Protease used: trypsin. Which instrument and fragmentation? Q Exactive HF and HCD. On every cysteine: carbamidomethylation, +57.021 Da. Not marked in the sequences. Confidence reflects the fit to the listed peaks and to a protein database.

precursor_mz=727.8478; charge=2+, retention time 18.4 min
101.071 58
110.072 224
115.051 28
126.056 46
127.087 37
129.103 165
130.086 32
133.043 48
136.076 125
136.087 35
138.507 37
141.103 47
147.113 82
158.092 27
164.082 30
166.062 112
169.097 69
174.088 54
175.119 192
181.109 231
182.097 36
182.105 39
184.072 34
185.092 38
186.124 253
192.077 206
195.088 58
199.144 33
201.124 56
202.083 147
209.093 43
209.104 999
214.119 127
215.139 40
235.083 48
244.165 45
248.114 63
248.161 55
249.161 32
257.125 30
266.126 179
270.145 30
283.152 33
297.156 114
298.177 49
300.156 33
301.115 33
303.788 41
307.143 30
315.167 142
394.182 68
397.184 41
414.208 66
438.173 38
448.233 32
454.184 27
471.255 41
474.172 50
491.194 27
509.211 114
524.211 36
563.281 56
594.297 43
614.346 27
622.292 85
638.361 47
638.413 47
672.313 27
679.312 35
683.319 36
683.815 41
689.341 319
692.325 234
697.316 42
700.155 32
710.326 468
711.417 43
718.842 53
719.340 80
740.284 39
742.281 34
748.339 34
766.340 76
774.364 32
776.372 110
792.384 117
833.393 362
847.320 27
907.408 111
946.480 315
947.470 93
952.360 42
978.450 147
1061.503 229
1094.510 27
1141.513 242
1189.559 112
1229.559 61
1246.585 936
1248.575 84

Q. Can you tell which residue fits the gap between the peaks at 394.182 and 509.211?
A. Measured gap 115.029 versus residue mass 115.027: a match to aspartate (D).

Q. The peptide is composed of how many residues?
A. Peptide length = 14 residues.

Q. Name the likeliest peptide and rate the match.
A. AHGQDLGSPGSCLR
Reliability: 0.99
Also possible: none close

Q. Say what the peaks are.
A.
b2+: 209.10
y12+: 1246.59
y8+: 833.39
y6+: 689.34
y9+: 946.48
y13++: 692.33
a2+: 181.11
y10+: 1061.50
Imm-H: 110.07
y1+: 175.12
b3+: 266.13
b5+: 509.21
y11+: 1189.56
y7+: 776.37
b6+: 622.29
precursor-NH3++: 719.34
b8+: 766.34
b4+: 394.18
b3-H2O+: 248.11
y12-NH3+: 1229.56
Imm-Q: 101.07
internal HG: 195.09
precursor-H2O++: 718.84
Imm-C(cam): 133.04
a6+: 594.30
y13-NH3++: 683.82
internal SP: 185.09
internal HGQD: 438.17
y13-H2O++: 683.32
b7+: 679.31
b8-H2O+: 748.34
internal GQD: 301.12
y3+: 448.23
b5-H2O+: 491.19
y6-NH3+: 672.31
y1-NH3+: 158.09

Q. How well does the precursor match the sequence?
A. Referenced to the computed m/z of 727.8439, the error is +5.4 ppm.

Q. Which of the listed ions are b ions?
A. b2, b3, b4, b5, b6, b7 and b8.